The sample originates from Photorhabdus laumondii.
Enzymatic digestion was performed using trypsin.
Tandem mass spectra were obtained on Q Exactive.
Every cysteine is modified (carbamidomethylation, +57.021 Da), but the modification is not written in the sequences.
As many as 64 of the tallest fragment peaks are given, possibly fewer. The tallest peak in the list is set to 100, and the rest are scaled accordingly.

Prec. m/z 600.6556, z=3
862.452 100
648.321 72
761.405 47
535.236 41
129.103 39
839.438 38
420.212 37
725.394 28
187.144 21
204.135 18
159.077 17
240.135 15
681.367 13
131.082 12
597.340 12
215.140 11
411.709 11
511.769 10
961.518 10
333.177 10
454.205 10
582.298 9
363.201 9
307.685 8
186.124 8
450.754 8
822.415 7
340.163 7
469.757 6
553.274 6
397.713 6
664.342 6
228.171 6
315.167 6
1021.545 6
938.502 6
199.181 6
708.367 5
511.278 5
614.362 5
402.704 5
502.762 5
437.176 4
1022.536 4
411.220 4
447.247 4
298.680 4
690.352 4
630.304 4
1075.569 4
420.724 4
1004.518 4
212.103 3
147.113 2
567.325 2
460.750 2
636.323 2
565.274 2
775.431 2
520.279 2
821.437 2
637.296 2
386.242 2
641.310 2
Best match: GTVKPNQNVTIIDSEGK
Certainty: 0.99
Modified residues: none
Molecular formula: C76H130N22O28
Theoretical neutral mass: 1798.9425 Da
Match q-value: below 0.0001
Source protein: Large ribosomal subunit assembly factor BipA (typA, A0A6L9JPV0)
Location: 235-251
Neutral mass: 1798.945 Da
Order not shown by the fragments: G1-T2, V3-K4, P5-N6
Fragment ions: y1-H2O at 129.10, a2 at 131.08, y1 at 147.11, b2 at 159.08, y2-H2O at 186.12, TI-CO internal at 187.14, y2 at 204.14, PN internal at 212.10, TI internal at 215.14, VK internal at 228.17, b3-H2O at 240.14, y3-H2O at 315.17, y3 at 333.18, PNQ internal at 340.16, b7++ at 363.20, b4 at 386.24, b8-H2O++ at 411.22, b8-NH3++ at 411.71, y4 at 420.21, PNQN internal at 454.21, b9-H2O++ at 460.75, b9++ at 469.76, b10-H2O++ at 511.28, b10-NH3++ at 511.77, b10++ at 520.28, y5 at 535.24, PNQNV internal at 553.27, b6 at 597.34, y6-H2O at 630.30, y6 at 648.32, b7-NH3 at 708.37, b7 at 725.39, y7 at 761.41, b8-NH3 at 822.42, b8 at 839.44, y8 at 862.45, b9 at 938.50, y9 at 961.52, b10-H2O at 1021.55, b10-NH3 at 1022.54, y10 at 1075.57